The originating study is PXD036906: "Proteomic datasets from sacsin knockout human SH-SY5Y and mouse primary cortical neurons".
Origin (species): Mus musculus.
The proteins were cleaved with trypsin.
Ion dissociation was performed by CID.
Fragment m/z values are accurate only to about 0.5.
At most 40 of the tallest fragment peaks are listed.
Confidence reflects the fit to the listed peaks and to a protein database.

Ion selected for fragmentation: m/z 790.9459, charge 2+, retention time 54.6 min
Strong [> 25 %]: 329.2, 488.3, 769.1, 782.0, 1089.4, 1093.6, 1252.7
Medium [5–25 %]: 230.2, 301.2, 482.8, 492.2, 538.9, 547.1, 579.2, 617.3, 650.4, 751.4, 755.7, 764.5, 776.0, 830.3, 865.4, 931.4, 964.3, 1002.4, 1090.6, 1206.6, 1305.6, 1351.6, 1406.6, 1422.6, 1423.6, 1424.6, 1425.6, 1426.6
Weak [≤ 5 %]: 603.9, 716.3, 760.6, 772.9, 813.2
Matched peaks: 488.3 [y4]; 617.3 [y5]; 716.3 [y6]; 830.3 [y7]; 931.4 [y8]; 1002.4 [y9]; 1089.4 [y10]; 1252.7 [y11]; 329.2 [b1]; 492.2 [b2]; 579.2 [b3]; 650.4 [b4]; 751.4 [b5]; 865.4 [b6]; 964.3 [b7]; 1093.6 [b8]; 1206.6 [b9]; 1305.6 [b10]; 1406.6 [b11]; 813.2 [y7-NH3]; 301.2 [a1]; 782.0 [precursor-H2O++]; 1090.6 [y10 M+1]
Suggested sequence: [TMT6plex]-VYSATNVELVTR
ID confidence: very high
Alternative assignments: none found
Elemental formula: C67[13C]4H118N17[15N]O22
Monoisotopic mass: 1579.8773 Da
Error: -0.0 ppm
Intensity explained: 71%
Bond coverage: 11 of 11
Protein match: Ankyrin repeat domain-containing protein 13D (Ankrd13d, Q6PD24)
Position in protein: 267-278
Organism: Mus musculus
Precursor neutral mass: 1579.877 Da
Residues the ladder does not order: none